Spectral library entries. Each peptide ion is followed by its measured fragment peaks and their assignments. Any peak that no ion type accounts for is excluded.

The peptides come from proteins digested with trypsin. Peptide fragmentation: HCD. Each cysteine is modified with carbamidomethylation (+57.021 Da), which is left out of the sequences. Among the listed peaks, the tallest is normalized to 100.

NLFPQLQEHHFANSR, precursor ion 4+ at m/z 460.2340
868.417=24% (y7)
731.360=67% (y6)
683.836=19% (y11^2)
675.322=45% (y11-17^2)
619.807=48% (y10^2)
594.300=100% (y5)
554.753=38% (y9-17^2)
488.576=62% (y12^3)
447.232=58% (y4)
434.712=28% (y7^2)
376.196=20% (y3)
366.183=49% (y6^2)
228.134=28% (b2)
200.140=100% (a2)
175.119=38% (y1)
Estimated confidence: almost certain